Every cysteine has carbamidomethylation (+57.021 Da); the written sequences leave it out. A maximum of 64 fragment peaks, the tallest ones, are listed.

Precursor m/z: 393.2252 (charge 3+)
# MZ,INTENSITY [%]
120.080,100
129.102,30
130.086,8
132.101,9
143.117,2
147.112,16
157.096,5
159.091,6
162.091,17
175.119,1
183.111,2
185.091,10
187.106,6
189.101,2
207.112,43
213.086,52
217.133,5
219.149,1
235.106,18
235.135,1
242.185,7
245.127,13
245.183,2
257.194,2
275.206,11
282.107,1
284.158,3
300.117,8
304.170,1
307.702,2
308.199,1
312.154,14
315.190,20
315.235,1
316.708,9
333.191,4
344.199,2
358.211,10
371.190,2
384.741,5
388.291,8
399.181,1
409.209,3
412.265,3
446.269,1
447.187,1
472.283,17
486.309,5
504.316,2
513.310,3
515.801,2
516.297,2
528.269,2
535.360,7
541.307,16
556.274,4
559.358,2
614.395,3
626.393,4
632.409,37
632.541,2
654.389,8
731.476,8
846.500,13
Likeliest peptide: FSPDVPFIKK (prob. 99%)
Backbone bonds with an ion: 9 of 9
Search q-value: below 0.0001
Protein: Cullin-2 (cul-2, Q17390)
Taxon: Caenorhabditis elegans
Explained peaks:
| m/z | ion |
|---|---|
| 120.080 | immonium F |
| 129.102 | y1-18 |
| 130.086 | y1-17 |
| 147.112 | y1 |
| 157.096 | internal-SP-28 |
| 185.091 | internal-SP |
| 207.112 | a2 |
| 213.086 | internal-PD |
| 217.133 | internal-PF-28 |
| 235.106 | b2 |
| 242.185 | internal-IK |
| 245.127 | internal-PF |
| 257.194 | y2-18 |
| 275.206 | y2 |
| 282.107 | internal-SPD-18 |
| 300.117 | internal-SPD |
| 308.199 | y5-17^2 |
| 312.154 | internal-PDV |
| 315.190 | y8^3 |
| 316.708 | y5^2 |
| 344.199 | y9^3 |
| 358.211 | internal-PFI |
| 388.291 | y3 |
| 409.209 | internal-PDVP |
| 447.187 | b4 |
| 472.283 | y8^2 |
| 515.801 | y9^2 |
| 535.360 | y4 |
| 556.274 | internal-PDVPF |
| 632.409 | y5 |
| 731.476 | y6 |
| 846.500 | y7 |

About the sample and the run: The sample was prepared from Caenorhabditis elegans. Recorded for this sample: material: embryos; treatment: heat stress (26 °C); extract: GFP-Trap immunoprecipitation. Proteolysis: trypsin. Acquisition: HCD on Orbitrap Exploris 480.